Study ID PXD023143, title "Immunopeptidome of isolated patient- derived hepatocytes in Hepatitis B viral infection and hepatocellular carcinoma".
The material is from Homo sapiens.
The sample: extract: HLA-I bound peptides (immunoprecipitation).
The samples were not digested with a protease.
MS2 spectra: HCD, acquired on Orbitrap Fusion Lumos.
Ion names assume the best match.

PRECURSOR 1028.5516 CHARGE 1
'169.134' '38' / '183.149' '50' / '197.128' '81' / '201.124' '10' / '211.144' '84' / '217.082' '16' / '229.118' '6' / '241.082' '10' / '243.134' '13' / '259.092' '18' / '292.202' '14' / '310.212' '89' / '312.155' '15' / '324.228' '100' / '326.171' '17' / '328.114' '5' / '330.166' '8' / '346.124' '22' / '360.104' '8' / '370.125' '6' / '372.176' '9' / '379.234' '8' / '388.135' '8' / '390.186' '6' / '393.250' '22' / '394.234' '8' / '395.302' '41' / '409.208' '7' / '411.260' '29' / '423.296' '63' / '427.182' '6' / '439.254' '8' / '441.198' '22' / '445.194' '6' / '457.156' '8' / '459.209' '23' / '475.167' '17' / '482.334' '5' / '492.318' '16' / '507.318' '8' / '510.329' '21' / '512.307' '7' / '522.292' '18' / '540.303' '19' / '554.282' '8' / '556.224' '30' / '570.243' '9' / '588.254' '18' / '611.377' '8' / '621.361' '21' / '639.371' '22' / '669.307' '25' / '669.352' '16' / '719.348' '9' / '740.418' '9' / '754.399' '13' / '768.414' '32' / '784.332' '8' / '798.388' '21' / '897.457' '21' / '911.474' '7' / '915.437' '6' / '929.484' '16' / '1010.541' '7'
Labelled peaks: 324.228 internal PIL, 310.212 b(3), 197.128 b(2), 423.296 b(4), 395.302 a(4), 169.134 a(2), 768.414 b(7), 411.260 internal PILS, 459.209 internal LSEE, 639.371 b(6), 346.124 internal SEE, 621.361 b(6)-H2O, 510.329 b(5), 897.457 b(8), 540.303 internal PILSE, 588.254 y(5)-H2O, 475.167 internal SEEE, 929.484 y(8), 492.318 b(5)-H2O, 312.155 internal LSE-H2O, 243.134 y(2)-H2O, 372.176 y(3)-H2O, 740.418 a(7), 719.348 y(6), 330.166 internal LSE, 611.377 a(6), 388.135 internal EEE, 911.474 y(8)-H2O, 1010.541 p-H2O, 370.125 internal EEE-H2O, 390.186 y(3), 482.334 a(5), 328.114 internal SEE-H2O
Sequence: VPILSEEEL (very strong, 99%)
Modified residues: none
Precursor error: +0.6 ppm
Backbone bonds with an ion: 8 of 8
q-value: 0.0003
From protein: Caprin-1 (CAPRIN1, Q14444)
Protein positions: 175-183
Taxon: Homo sapiens
Measured neutral mass: 1027.544 Da